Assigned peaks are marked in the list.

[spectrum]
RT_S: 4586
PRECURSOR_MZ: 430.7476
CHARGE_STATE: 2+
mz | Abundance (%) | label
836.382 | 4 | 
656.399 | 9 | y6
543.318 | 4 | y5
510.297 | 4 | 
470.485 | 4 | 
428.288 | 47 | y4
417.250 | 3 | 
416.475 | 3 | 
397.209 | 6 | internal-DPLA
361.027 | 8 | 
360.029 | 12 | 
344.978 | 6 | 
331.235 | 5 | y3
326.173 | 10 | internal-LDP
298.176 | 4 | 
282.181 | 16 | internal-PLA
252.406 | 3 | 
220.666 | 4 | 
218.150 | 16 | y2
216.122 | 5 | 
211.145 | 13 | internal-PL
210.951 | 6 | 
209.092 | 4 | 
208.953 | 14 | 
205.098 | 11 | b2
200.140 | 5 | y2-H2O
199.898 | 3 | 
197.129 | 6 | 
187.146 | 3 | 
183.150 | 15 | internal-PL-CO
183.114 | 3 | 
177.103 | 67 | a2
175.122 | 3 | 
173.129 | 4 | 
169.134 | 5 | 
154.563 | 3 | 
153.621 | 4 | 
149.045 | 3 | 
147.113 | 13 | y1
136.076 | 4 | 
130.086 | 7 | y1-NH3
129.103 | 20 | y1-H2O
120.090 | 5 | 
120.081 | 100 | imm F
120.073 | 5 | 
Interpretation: GFLDPLAK
How sure: 99%
Alternative assignments: none found
Error: +0.3 ppm | Matched intensity: 72% | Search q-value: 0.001 | Residues the ladder does not order: G1-F2

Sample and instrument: Proteins were digested with trypsin. Data were collected with HCD fragmentation on Q Exactive.